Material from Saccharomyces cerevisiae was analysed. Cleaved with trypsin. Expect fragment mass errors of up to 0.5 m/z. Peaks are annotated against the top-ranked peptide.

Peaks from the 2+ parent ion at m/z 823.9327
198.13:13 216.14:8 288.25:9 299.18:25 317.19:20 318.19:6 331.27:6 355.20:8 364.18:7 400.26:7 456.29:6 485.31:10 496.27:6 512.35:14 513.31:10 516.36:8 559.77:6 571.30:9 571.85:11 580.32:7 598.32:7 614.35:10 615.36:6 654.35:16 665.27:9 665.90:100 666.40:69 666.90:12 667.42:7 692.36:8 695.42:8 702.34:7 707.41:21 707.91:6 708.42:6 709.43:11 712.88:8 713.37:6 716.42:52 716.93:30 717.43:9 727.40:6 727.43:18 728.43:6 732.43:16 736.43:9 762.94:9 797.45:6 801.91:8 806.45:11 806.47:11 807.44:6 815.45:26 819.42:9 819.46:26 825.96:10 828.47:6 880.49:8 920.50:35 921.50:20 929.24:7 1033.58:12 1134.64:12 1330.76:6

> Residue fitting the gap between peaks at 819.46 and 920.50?
Here the gap is 101.04, a match for threonine (T) with its residue mass of 101.05.

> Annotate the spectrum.
y2 = 288.25, y4 = 516.36, y6 = 732.43, y7 = 819.46, y8 = 920.50, y9 = 1033.58, y10 = 1134.64, y12 = 1330.76, y12(2+) = 665.90, y13(2+) = 716.42, b2 = 216.14, b3 = 317.19, b5 = 513.31, b6 = 614.35, b7 = 727.43, b8 = 828.47, y13-H2O(2+) = 707.41, b2-H2O = 198.13, b3-H2O = 299.18, b5-NH3 = 496.27, b7-H2O = 709.43, a5 = 485.31, b7 M+1 = 728.43, y8 M+1 = 921.50

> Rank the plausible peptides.
* NTTPVTITSSELDLR	99%

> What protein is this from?
Protein YIM1 (YIM1, P28625), residues 16 to 30.